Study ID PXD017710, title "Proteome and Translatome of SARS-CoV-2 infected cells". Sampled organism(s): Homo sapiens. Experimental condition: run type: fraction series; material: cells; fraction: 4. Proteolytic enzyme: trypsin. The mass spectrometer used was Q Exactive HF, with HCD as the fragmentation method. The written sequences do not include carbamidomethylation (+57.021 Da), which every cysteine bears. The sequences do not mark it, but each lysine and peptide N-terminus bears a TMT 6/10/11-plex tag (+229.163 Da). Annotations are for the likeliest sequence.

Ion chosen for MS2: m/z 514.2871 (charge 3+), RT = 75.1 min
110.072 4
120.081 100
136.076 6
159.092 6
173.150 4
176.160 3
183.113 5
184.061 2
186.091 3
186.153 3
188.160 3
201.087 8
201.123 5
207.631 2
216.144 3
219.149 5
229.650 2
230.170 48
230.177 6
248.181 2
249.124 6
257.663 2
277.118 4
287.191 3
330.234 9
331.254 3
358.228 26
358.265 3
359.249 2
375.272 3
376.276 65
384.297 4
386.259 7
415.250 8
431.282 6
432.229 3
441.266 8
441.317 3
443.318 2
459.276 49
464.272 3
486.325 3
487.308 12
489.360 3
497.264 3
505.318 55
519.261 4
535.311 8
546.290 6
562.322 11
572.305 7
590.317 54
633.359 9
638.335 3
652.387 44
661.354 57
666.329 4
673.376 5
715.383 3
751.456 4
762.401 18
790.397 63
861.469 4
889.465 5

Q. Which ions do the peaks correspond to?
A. 376.276 -> y1 +K | 505.318 -> y2 +E | 652.387 -> y3 +F | 751.456 -> y4 +V | 358.228 -> b1 +Q | 459.276 -> b2 +T | 590.317 -> b3 +M | 661.354 -> b4 +A | 790.397 -> b5 +E | 889.465 -> b6 +V | 358.265 -> y1-H2O | 359.249 -> y1-NH3 | 487.308 -> y2-H2O | 441.266 -> b2-H2O | 572.305 -> b3-H2O | 330.234 -> a1 | 431.282 -> a2 | 562.322 -> a3 | 633.359 -> a4 | 762.401 -> a5 | 861.469 -> a6 | 201.087 -> int(AE) | 249.124 -> int(FE-CO) | 277.118 -> int(FE) | 120.081 -> Imm-F | 230.170 -> cleaved tag

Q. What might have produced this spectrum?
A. QTMAEVFEK [99%]

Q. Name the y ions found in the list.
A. y1, y2, y3 and y4.

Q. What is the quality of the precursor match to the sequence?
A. Against the calculated m/z of 514.2864, the error is +1.4 ppm.